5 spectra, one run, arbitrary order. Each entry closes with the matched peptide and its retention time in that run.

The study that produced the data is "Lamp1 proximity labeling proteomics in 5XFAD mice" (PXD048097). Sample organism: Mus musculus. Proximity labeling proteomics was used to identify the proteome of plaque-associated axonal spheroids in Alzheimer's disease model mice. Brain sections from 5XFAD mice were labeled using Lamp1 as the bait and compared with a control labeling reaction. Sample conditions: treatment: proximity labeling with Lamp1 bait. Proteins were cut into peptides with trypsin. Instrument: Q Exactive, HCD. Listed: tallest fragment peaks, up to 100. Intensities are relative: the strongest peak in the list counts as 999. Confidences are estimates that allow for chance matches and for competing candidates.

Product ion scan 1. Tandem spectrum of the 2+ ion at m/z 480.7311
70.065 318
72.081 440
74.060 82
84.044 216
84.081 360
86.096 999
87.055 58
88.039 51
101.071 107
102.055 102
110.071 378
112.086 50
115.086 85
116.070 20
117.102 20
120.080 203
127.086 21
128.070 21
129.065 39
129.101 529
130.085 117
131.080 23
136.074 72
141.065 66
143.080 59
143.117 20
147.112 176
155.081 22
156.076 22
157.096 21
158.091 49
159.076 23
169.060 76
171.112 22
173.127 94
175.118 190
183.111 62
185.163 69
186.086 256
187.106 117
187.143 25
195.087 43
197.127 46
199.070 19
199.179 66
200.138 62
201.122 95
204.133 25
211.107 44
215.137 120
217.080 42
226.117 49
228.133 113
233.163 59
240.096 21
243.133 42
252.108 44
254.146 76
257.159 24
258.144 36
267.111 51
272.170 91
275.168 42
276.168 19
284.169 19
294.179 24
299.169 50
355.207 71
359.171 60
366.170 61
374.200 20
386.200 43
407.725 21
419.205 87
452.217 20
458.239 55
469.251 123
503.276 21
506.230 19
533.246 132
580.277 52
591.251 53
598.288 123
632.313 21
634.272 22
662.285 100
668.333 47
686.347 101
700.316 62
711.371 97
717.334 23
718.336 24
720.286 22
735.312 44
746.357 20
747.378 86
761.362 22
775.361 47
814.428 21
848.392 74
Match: ANLENPM(ox)R (99%)
Peak identities:
| m/z | ion |
|---|---|
| 86.096 | L/I immonium |
| 70.065 | P immonium |
| 186.086 | b2 |
| 84.044 | E-H2O immonium |
| 175.118 | y1 |
| 533.246 | y4 |
| 469.251 | y4-CH4SO |
| 598.288 | y5-CH4SO |
| 102.055 | E immonium |
| 662.285 | y5 |
| 711.371 | y6-CH4SO |
| 419.205 | y3 |
| 169.060 | b2-NH3 |
| 355.207 | y3-CH4SO |
| 87.055 | N immonium |
| 112.086 | R-NH3 immonium |
| 299.169 | b3 |
| 158.091 | a2 |
tR = 31.9 min

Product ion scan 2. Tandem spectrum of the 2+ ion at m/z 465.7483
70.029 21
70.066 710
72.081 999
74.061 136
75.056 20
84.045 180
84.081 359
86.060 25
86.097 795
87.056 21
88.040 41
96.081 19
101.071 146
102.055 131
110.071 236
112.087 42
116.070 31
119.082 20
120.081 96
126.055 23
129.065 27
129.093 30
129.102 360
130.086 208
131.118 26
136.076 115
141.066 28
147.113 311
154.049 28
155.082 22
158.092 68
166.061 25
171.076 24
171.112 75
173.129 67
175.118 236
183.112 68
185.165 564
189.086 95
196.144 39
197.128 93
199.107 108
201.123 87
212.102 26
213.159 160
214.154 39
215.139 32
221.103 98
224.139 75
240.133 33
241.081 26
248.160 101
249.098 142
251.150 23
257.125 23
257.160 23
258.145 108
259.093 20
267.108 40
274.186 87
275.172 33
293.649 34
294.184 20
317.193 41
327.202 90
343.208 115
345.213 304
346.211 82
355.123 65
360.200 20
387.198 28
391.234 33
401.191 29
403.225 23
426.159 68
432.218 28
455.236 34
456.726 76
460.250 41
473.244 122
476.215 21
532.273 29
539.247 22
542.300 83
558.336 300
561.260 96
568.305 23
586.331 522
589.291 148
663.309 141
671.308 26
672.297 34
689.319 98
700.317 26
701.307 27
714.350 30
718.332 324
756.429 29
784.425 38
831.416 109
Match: VLEENAQK (99%)
Peak identities:
| m/z | ion |
|---|---|
| 72.081 | V immonium |
| 86.097 | L/I immonium |
| 185.165 | a2 |
| 129.102 | y1-H2O |
| 84.081 | K-NH3 immonium |
| 718.332 | y6 |
| 147.113 | y1 |
| 130.086 | y1-NH3 |
| 84.045 | E-H2O immonium |
| 213.159 | b2 |
| 589.291 | y5 |
| 101.071 | Q immonium |
| 102.055 | E immonium |
| 831.416 | y7 |
| 258.145 | y2-NH3 |
| 346.211 | y3 |
| 460.250 | y4 |
| 275.172 | y2 |
| 701.307 | y6-NH3 |
| 700.317 | y6-H2O |
| 257.160 | y2-H2O |
| 87.056 | N immonium |
Probably mixed in: QLQEDAAR, charge 2, m/z 465.74; its peaks: y1 175.118, y3 317.193, y4 432.218, y5 561.260, y6 689.319
tR = 26.7 min

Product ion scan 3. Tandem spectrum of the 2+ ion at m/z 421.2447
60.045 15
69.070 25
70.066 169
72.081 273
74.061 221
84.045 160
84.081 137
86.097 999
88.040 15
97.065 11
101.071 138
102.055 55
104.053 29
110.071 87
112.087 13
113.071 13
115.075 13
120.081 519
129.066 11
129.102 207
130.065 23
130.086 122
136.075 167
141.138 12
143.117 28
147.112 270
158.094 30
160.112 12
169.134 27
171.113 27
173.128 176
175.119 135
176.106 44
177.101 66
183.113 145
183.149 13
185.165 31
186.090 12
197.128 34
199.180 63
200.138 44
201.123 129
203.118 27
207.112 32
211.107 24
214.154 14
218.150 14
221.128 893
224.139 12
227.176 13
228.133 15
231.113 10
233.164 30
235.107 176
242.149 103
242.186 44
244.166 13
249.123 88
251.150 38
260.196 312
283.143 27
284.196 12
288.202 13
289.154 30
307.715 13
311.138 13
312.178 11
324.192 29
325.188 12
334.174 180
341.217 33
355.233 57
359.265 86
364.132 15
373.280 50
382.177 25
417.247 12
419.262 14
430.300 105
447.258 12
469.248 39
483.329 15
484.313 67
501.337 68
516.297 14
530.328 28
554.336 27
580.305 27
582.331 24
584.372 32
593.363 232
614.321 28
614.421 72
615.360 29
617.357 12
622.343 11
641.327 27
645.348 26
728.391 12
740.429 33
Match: TFYAVLK (99%)
Peak identities:
| m/z | ion |
|---|---|
| 86.097 | L/I immonium |
| 221.128 | a2 |
| 120.081 | F immonium |
| 260.196 | y2 |
| 72.081 | V immonium |
| 147.112 | y1 |
| 593.363 | y5 |
| 74.061 | a1 |
| 129.102 | y1-H2O |
| 334.174 | internal YAV |
| 235.107 | internal YA |
| 136.075 | Y immonium |
| 84.081 | K-NH3 immonium |
| 130.086 | y1-NH3 |
| 430.300 | y4 |
| 249.123 | b2 |
| 359.265 | y3 |
| 242.186 | y2-H2O |
| 740.429 | y6 |
| 207.112 | internal YA-CO |
| 143.117 | internal AV-CO |
| 171.113 | internal AV |
| 283.143 | internal FY-CO |
| 382.177 | internal FYA |
| 311.138 | internal FY |
| 284.196 | internal AVL |
| 447.258 | internal YAVL |
| 231.113 | b2-H2O |
tR = 87.2 min

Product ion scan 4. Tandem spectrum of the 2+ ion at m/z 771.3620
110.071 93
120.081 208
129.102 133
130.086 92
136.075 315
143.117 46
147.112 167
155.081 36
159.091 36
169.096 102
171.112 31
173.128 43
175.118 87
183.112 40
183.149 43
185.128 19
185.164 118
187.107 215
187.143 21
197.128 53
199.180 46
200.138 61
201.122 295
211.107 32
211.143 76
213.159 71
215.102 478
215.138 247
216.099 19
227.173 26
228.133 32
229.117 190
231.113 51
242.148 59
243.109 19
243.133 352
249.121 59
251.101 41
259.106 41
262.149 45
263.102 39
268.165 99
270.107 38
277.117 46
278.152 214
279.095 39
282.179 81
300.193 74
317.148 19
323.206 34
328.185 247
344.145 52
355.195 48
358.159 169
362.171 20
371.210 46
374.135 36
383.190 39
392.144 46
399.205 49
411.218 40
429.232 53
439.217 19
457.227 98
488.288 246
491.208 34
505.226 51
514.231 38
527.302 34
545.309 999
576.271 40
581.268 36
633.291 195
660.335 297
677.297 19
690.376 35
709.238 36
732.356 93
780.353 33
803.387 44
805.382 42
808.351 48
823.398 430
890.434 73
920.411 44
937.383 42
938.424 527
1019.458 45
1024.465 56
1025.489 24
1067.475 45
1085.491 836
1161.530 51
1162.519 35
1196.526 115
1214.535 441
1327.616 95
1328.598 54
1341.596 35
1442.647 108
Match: VDIEFDYDGPLMK (99%)
Peak identities:
| m/z | ion |
|---|---|
| 545.309 | y5 |
| 1085.491 | y9 |
| 938.424 | y8 |
| 215.102 | b2 |
| 1214.535 | y10 |
| 823.398 | y7 |
| 243.133 | internal IE |
| 136.075 | Y immonium |
| 660.335 | y6 |
| 201.122 | internal DI-CO |
| 328.185 | b3 |
| 215.138 | internal IE-CO |
| 488.288 | y4 |
| 187.107 | a2 |
| 278.152 | y2 |
| 120.081 | F immonium |
| 229.117 | internal DI |
| 358.159 | internal DIE |
| 147.112 | y1 |
| 129.102 | y1-H2O |
| 1196.526 | y10-H2O |
| 1442.647 | y12 |
| 268.165 | internal GPL |
| 457.227 | b4 |
| 1327.616 | y11 |
| 130.086 | y1-NH3 |
| 211.143 | internal PL |
| 300.193 | a3 |
| 249.121 | internal EF-CO |
| 429.232 | a4 |
| 505.226 | internal DIEF |
| 399.205 | internal GPLM |
| 277.117 | internal EF |
| 392.144 | internal EFD |
| 1067.475 | y9-H2O |
| 920.411 | y8-H2O |
| 183.149 | internal PL-CO |
| 805.382 | y7-H2O |
| 251.101 | internal DY-CO |
| 259.106 | internal EF-H2O |
| 279.095 | internal DY |
| 383.190 | internal DGPL |
| 263.102 | internal FD |
| 270.107 | internal DGP |
| 374.135 | internal EFD-H2O |
| 155.081 | internal GP |
| 439.217 | b4-H2O |
tR = 130.9 min

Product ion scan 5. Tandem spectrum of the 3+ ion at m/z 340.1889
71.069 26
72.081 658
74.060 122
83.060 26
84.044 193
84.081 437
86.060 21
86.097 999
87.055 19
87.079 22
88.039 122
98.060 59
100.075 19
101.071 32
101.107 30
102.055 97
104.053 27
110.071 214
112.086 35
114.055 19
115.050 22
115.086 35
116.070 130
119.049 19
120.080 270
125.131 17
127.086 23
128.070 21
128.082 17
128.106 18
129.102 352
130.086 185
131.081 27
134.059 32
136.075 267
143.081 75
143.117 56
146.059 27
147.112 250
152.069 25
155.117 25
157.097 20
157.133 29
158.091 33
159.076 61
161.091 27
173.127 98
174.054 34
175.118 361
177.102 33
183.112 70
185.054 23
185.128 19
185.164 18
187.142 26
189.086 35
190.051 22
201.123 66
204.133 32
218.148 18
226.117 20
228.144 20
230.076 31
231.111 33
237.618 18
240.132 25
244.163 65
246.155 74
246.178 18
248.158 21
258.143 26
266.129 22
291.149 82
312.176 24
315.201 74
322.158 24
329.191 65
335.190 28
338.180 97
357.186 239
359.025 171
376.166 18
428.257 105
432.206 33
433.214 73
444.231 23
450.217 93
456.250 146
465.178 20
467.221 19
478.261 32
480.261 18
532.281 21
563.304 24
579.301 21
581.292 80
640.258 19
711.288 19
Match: RAEVLDSTK (99%)
Peak identities:
| m/z | ion |
|---|---|
| 86.097 | L/I immonium |
| 72.081 | V immonium |
| 84.081 | K-NH3 immonium |
| 129.102 | y1-H2O |
| 147.112 | y1 |
| 357.186 | b3 |
| 84.044 | E-H2O immonium |
| 130.086 | y1-NH3 |
| 456.250 | b4 |
| 116.070 | y2-NH3++ |
| 74.060 | y1++ |
| 88.039 | D immonium |
| 428.257 | a4 |
| 102.055 | E immonium |
| 450.217 | y4 |
| 329.191 | a3 |
| 112.086 | R-NH3 immonium |
| 432.206 | y4-H2O |
| 101.107 | K immonium |
| 335.190 | y3 |
| 563.304 | y5 |
| 248.158 | y2 |
| 228.144 | b2 |
tR = 30.1 min